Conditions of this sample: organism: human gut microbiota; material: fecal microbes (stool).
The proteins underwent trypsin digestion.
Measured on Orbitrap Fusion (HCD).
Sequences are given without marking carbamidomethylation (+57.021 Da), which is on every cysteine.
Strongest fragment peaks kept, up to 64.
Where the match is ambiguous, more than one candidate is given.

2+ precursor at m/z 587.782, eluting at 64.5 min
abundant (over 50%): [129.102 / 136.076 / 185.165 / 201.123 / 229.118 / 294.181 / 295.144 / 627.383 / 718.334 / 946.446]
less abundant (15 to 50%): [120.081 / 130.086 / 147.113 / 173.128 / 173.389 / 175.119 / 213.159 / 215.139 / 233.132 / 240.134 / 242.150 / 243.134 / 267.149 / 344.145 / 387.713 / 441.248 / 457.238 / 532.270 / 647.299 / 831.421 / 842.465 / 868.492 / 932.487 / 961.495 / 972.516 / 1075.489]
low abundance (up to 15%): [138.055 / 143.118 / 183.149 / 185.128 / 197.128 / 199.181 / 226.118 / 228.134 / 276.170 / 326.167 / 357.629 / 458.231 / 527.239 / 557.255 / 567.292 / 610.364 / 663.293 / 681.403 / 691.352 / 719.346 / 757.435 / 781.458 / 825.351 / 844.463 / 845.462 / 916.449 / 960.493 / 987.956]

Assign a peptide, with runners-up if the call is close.
VEDLADEVER, probability 99%

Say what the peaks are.
175.12 is y1, 201.12 is a2, 229.12 is b2, 344.15 is b3, 532.27 is y4, 647.30 is y5, 718.33 is y6, 831.42 is y7, 946.45 is y8, 1075.49 is y9

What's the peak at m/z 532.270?
The ion y4 accounts for m/z 532.270: the last 4 residues (EVER), charge 1+.